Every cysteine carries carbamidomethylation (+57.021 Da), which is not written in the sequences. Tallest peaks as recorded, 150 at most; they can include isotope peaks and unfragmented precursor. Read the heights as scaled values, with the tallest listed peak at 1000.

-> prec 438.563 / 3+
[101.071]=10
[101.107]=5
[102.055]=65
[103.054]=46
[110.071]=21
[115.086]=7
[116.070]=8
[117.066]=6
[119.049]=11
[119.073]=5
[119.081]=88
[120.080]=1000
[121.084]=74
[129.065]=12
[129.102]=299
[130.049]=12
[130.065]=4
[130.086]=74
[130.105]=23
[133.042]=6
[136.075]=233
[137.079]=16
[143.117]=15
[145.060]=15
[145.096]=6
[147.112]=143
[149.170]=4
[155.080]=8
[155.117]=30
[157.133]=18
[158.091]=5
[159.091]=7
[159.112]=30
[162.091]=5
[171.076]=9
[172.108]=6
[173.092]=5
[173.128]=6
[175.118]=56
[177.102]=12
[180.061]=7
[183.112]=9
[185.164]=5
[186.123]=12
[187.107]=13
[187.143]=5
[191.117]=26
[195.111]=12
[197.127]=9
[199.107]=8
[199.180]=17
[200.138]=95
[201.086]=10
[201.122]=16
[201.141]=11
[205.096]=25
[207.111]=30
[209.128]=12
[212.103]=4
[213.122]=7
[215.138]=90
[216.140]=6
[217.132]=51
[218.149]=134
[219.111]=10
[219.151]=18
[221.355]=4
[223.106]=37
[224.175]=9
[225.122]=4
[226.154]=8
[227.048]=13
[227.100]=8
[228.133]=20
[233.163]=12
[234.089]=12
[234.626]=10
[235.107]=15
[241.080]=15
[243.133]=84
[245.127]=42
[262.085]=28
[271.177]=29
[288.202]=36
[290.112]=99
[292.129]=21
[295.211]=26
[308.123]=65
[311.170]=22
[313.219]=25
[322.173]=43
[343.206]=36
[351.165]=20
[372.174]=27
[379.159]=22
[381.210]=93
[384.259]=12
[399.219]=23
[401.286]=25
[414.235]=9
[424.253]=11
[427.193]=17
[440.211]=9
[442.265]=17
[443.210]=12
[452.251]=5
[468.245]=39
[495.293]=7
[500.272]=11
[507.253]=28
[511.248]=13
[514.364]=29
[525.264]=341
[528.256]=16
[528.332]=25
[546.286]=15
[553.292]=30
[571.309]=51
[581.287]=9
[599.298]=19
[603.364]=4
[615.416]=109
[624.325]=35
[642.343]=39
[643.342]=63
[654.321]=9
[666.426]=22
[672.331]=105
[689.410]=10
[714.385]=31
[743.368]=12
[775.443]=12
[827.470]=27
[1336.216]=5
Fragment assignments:
y1 +K: 147.11
y2 +A: 218.15
y3 +Y: 381.21
y4 +S: 468.25
y4²⁺: 234.63
y5 +G: 525.26
y6 +F: 672.33
y7 +A: 743.37
b2 +AK: 200.14
b3 +I: 313.22
b4 +E: 442.27
b5 +E: 571.31
b6 +A: 642.34
y1-H2O: 129.10
y1-NH3: 130.09
y2-NH3: 201.12
y5-H2O: 507.25
y6-H2O: 654.32
b2-NH3: 183.11
b3-H2O: 295.21
b4-H2O: 424.25
b4-NH3²⁺: 213.12
b5-H2O: 553.29
internal GS-CO: 117.07
internal GS: 145.06
internal EA-CO: 173.09
internal FG-CO: 177.10
internal AF-CO: 191.12
internal EA: 201.09
internal FG: 205.10
internal YA-CO: 207.11
internal IE-CO: 215.14
internal AF: 219.11
internal IE-H2O: 225.12
internal YA: 235.11
internal IE: 243.13
internal GSY-H2O: 290.11
internal FGS: 292.13
internal GSY: 308.12
internal IEE: 372.17
internal GSYA: 379.16
internal IEEA: 443.21
internal KIEE: 500.27
imm. K: 101.11
imm. E: 102.06
imm. F: 120.08
imm. Y: 136.08
imm. F iso1: 121.08
imm. Y iso1: 137.08
b2 iso1: 201.14
internal IE-CO iso1: 216.14
y2 iso1: 219.15
Top hit: AKIEEAFGSYAK
Confidence in the match: 99%
Other candidates: none found
Calculated mass: 1312.6663 Da | Bonds covered: 10 of 11 | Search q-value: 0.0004 | Precursor neutral mass: 1312.667 Da

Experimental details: The peptides come from proteins digested with trypsin. Mass spectrometer: Q Exactive. Fragment m/z values are singly charged equivalents where a charge could be assigned, and as recorded otherwise.